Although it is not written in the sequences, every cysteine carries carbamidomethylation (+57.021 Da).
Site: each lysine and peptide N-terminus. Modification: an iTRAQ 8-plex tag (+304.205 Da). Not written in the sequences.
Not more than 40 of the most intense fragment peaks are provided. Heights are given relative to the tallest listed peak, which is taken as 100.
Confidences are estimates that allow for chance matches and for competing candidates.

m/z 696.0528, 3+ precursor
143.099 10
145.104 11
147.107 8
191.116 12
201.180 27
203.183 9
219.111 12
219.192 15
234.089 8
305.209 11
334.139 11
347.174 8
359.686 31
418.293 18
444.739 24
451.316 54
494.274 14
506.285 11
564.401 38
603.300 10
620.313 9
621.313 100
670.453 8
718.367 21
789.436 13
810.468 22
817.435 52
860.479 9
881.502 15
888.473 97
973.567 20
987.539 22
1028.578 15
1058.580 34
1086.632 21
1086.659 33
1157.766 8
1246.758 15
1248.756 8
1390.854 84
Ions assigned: 451.32 is y1, 564.40 is y2, 810.47 is y4, 881.50 is y5, 1028.58 is y6, 506.29 is b2, 621.31 is b3, 718.37 is b4, 817.44 is b5, 888.47 is b6, 987.54 is b7, 1058.58 is b8, 603.30 is b3-H2O, 789.44 is a5, 860.48 is a6, 191.12 is int. AF-CO, 219.11 is int. AF, 334.14 is int. FAD
Likeliest peptide: SNDPVAVAFADMLK
Estimated probability: 0.99
Not ruled out: none
PTMs: only the fixed ones
Formula: C79[13C]14H152N22[15N]2O27S
Calculated mass: 2085.1390 Da
Backbone bonds with an ion: 11 of 13
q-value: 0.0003
Organism: Mus musculus
Residues the ladder does not order: S1-N2, D11-M12

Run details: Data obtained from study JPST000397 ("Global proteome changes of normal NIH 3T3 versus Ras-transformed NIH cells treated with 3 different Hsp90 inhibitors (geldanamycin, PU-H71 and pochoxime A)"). The material is from Mus musculus. Recorded for this sample: material: cultured fibroblast cells; time: 24 h treatment; medium: DMEM with 10% fetal bovine serum; mixed in run: normal NIH-3T3 and Ras-transformed NIH-3T3 cells treated with vehicle (DMSO), geldanamycin, PU-H71 or pochoxime A. Cleavage enzyme: trypsin. Mass spectrometer used: TripleTOF 5600.